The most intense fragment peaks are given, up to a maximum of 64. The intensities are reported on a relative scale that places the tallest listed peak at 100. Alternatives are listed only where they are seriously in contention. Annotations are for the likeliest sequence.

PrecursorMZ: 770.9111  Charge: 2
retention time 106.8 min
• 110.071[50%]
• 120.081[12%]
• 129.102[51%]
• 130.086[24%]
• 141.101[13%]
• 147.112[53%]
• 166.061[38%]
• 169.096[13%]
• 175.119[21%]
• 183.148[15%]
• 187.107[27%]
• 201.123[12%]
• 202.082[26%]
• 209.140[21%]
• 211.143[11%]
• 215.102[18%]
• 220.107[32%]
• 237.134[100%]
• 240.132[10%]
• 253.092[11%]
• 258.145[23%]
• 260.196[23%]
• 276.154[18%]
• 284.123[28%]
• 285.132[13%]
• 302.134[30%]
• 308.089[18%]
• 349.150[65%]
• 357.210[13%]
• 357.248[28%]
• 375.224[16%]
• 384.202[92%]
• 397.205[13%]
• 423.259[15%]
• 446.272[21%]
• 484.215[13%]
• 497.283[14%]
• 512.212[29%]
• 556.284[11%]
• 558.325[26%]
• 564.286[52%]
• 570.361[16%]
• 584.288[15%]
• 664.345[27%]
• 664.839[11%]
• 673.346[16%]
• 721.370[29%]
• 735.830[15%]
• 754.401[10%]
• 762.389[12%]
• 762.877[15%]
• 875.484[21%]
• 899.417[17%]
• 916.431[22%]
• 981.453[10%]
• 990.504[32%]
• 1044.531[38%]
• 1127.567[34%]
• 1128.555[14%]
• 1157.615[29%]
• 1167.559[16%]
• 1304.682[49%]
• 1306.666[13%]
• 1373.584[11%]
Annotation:
147.112 → y1 +K
260.196 → y2 +I
357.248 → y3 +P
558.325 → y6 +GGS
673.346 → y7 +D
916.431 → y9 +QD
1044.531 → y10 +K
1157.615 → y11 +I
1304.682 → y12 +F
721.370 → y13++ +H
237.134 → b2 +VH
384.202 → b3 +F
497.283 → b4 +I
129.102 → y1-H2O
130.086 → y1-NH3
899.417 → y9-NH3
209.140 → a2
762.389 → p-NH3++
183.148 → int PI-CO
202.082 → int GGS
211.143 → int PI
285.132 → int HF
110.071 → imm(H)
120.081 → imm(F)
Candidate: VHFIKQDDGGSPIK - secure, 99%
Modified residues: none
Elemental formula: C69H109N19O21
Error: +2.0 ppm
Cleavages seen: 10 of 13
Order taken from the database: Q6-D7, G9-S11

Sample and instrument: This sample is of Danio rerio origin. Proteomics of whole brain homogenates from zebrafish larvae carrying the gabra1 sa43718 nonsense allele compared with wildtype siblings. Pools of nine brains per genotype with two biological replicates were analysed to find proteins with abnormal expression after loss of gabra1 function. The proteins had been digested by trypsin. The instrument was Q Exactive.